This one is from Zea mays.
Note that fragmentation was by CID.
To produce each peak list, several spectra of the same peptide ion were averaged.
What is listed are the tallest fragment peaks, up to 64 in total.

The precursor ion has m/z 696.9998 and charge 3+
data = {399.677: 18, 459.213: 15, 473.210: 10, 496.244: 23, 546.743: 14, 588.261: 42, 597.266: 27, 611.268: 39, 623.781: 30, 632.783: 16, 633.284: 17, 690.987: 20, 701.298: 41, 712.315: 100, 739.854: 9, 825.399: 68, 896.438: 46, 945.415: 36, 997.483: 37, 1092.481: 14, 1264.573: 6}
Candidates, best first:
#1 PTHSMFPFFTALTDAYSR (prob. 99%)
Order not shown by the fragments: P1-F6, A15-R18
Fragment annotation: 399.677 = b7++, 473.210 = b8++, 496.244 = y4+, 546.743 = b9++, 588.261 = b10-H2O++, 597.266 = b10++, 611.268 = y5+, 623.781 = b11-H2O++, 632.783 = b11++, 633.284 = b11++ isotope, 690.987 = p-H2O+++, 701.298 = b6+, 712.315 = y6+, 739.854 = b13++, 825.399 = y7+, 896.438 = y8+, 945.415 = b8+, 997.483 = y9+, 1092.481 = b9+, 1264.573 = b11+